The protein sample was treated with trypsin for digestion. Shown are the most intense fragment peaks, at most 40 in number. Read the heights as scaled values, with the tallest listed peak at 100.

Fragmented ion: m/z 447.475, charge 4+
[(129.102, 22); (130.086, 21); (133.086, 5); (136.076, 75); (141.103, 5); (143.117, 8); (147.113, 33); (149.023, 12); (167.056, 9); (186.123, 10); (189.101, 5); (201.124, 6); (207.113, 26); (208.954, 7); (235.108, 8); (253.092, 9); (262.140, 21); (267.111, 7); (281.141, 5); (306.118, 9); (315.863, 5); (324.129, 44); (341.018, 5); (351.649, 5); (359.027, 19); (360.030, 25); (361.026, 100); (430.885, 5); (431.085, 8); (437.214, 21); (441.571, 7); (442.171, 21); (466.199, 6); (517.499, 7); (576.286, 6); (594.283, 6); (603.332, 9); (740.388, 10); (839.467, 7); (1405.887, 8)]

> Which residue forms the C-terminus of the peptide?
K (lysine).

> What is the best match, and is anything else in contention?
GEHLYSFNVHDLLDK (prob. 99%)

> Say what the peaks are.
y1 = 147.113 | y2 = 262.140 | y5 = 603.332 | y6 = 740.388 | y7 = 839.467 | b3 = 324.129 | b4 = 437.214 | y1-H2O = 129.102 | y1-NH3 = 130.086 | b3-H2O = 306.118 | b8-NH3 2+ = 466.199 | int. SF-CO = 207.113 | int. SF = 235.108 | int. HD = 253.092 | Imm-Y = 136.076

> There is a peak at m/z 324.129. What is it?
Peak m/z 324.129 -> b3: the first 3 residues (GEH), charge 1+.

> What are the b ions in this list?
b3 and b4.